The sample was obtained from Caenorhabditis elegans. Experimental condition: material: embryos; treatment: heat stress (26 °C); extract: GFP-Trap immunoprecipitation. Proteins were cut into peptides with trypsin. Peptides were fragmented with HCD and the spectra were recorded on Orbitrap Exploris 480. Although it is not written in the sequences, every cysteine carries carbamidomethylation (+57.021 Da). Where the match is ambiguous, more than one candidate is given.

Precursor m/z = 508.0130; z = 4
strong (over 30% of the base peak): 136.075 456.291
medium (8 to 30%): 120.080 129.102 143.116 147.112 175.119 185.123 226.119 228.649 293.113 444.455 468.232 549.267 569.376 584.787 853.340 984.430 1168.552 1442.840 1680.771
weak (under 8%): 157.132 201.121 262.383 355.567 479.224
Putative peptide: SGASEGSHASILAYEIPLAR (confidence 90%)
Modifications: none
Precursor mass error: -2.3 ppm
Share of listed intensity explained: 64%
Cleavages seen: 6 of 19
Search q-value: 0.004
Source protein: Argonaute protein wago-1 (wago-1, Q21770)
Location: 758-777
Measured neutral mass: 2028.023 Da
Assignments: immonium Y 136.075, y1 175.119, internal SI 201.121, y4^2 228.649, internal YE 293.113, y4 456.291, b12^2 549.267, y5 569.376, b13^2 584.787, b10-18 853.340, b11 984.430, b13 1168.552